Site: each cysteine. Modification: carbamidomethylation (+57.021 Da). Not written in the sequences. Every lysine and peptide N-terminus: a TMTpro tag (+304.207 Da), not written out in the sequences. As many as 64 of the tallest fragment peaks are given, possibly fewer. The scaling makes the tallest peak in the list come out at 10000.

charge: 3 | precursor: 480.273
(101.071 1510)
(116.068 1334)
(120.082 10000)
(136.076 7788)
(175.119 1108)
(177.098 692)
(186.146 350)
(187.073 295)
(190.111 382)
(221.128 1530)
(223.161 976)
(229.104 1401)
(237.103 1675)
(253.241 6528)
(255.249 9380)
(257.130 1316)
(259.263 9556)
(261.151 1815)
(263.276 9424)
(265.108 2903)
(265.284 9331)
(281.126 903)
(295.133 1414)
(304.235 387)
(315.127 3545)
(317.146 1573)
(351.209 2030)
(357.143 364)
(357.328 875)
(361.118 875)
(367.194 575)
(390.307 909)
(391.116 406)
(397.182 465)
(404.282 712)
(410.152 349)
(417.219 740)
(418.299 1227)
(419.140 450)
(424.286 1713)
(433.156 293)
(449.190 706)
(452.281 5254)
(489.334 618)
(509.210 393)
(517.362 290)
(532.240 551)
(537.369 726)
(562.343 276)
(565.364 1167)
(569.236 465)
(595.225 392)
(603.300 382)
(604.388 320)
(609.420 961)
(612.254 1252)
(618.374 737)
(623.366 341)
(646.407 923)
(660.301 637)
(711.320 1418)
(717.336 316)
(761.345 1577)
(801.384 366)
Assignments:
immonium F 120.082
b1 452.281
a1 424.286
y7 761.345
immonium Q 101.071
b2 565.364
y1 175.119
y3 417.219
a2 537.369
y6 660.301
y4 532.240
Sequence: FLITGADQNR [0.99]
Mods: only the fixed ones
Calculated monoisotopic mass: 1437.7901 Da
Intensity explained: 21%
Bond coverage: 7 of 9

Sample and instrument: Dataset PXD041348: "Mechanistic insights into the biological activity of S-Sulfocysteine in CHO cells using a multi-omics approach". Sample origin: Cricetulus griseus. Recorded for this sample: run type: fraction series; strain: CHO-K1 GS; material: cells; extract: tryptic peptides, high pH reversed-phase fraction; fraction: fraction 3. The peptides result from digestion with trypsin. The instrument used was timsTOF Pro.